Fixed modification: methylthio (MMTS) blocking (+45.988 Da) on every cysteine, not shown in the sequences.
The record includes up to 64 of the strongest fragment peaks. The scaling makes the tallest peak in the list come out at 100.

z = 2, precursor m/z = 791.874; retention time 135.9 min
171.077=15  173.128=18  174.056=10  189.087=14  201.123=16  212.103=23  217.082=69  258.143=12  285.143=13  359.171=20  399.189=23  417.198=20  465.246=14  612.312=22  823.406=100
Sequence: TDISLDDPNFW[+3.9949]QK (confidence 40%)
Annotation: 823.41 y6, 217.08 b2, 399.19 b4-H2O, 212.10 PN internal, 612.31 y4, 359.17 PNF internal, 417.20 b4, 173.13 IS-CO internal, 201.12 IS internal, 465.25 y3, 189.09 a2, 258.14 y2-NH3

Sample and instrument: Biological source: Homo sapiens. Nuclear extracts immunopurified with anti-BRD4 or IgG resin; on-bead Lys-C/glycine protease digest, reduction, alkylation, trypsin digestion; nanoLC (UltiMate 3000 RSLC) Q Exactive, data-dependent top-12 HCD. Recorded for this sample: material: nuclear extract of leukemia cells; treatment: anti-BRD4 pull-down; extract: BRD4 immunopurification, on-bead digest. Proteolytic enzyme: trypsin. Instrument: Q Exactive; fragmentation: HCD.